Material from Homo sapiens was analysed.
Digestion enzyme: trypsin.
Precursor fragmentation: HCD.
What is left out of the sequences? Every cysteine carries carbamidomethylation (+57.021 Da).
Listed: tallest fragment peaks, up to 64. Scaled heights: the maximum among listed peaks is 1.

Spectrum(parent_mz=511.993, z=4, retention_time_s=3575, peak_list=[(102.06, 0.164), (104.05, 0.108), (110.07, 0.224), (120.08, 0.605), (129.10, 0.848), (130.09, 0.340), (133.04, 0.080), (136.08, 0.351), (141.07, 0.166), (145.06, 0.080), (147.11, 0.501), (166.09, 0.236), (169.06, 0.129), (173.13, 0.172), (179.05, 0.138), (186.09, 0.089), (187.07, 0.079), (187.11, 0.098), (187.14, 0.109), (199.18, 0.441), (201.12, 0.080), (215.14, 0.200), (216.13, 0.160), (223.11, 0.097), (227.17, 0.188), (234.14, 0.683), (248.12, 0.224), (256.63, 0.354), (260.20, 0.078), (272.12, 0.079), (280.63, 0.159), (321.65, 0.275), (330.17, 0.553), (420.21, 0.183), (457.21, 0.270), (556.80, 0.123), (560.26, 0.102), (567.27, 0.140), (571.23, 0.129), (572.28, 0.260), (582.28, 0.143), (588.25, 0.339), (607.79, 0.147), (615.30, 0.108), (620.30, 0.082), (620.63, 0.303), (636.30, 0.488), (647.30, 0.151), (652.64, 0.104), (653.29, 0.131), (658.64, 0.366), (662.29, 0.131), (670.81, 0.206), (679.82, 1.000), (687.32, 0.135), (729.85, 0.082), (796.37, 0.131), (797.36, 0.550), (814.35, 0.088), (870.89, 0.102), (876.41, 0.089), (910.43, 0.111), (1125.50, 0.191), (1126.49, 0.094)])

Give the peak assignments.
102.06 -> imm E, 104.05 -> imm M, 120.08 -> imm F, 129.10 -> y1-H2O, 130.09 -> y1-NH3, 136.08 -> imm Y, 145.06 -> int(SG), 147.11 -> y1, 169.06 -> b2-NH3, 186.09 -> b2, 187.07 -> int(GE), 187.11 -> int(VS), 216.13 -> y2-H2O, 234.14 -> y2, 420.21 -> y4, 457.21 -> b4, 560.26 -> a5, 567.27 -> y5, 571.23 -> b5-NH3, 572.28 -> y9^2+, 582.28 -> y15^3+, 588.25 -> b5, 607.79 -> y10^2+, 620.63 -> y16^3+, 636.30 -> y11^2+, 658.64 -> y17^3+, 670.81 -> y12-H2O^2+, 679.82 -> y12^2+, 687.32 -> b6, 814.35 -> b8-NH3

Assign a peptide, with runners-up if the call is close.
ANDRMVSGAYRQEFGESK [firm]

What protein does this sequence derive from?
Methylmalonyl-CoA mutase, mitochondrial (MMUT, P22033), residues 578 to 595.

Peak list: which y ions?
y1, y2, y4, y5, y9, y10, y11, y12, y15, y16 and y17.

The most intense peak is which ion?
The peak at m/z 679.82 is the ion y12^2+, which here means the last 12 residues (SGAYRQEFGESK), charge 2+.